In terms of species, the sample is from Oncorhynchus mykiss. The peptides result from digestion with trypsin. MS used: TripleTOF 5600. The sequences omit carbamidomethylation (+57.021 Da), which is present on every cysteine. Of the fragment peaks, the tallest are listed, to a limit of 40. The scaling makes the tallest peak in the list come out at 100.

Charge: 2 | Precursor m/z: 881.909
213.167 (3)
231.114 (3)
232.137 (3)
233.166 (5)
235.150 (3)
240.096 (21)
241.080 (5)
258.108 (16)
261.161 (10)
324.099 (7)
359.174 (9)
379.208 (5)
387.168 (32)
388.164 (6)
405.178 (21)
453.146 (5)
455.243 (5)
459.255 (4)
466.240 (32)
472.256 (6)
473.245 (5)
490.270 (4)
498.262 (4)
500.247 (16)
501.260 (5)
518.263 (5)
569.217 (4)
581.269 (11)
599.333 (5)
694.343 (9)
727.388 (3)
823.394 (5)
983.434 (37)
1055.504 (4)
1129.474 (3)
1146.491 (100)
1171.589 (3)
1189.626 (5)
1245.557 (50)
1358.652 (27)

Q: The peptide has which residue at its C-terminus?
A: Arginine [R].

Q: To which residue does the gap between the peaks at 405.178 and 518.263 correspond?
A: The spacing of 113.085 matches leucine or isoleucine (L/I), whose residue mass is 113.084.

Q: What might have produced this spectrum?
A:
- EQFLVYCEIDSFGR, probability 99%

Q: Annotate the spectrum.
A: y2 232.137 | y3 379.208 | y4 466.240 | y5 581.269 | y6 694.343 | y7 823.394 | y8 983.434 | y9 1146.491 | y10 1245.557 | y11 1358.652 | b2 258.108 | b3 405.178 | b4 518.263 | y9-NH3 1129.474 | b2-H2O 240.096 | b2-NH3 241.080 | b3-H2O 387.168 | b4-H2O 500.247 | a4 490.270 | int FL-CO 233.166 | int FL 261.161 | int YC 324.099 | int YCE 453.146

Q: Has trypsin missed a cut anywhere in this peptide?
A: None.

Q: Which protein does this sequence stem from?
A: Fibrinogen gamma chain (LOC110534419, A0A060XUK2), residues 195 to 208.

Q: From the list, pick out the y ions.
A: y2, y3, y4, y5, y6, y7, y8, y9, y10 and y11.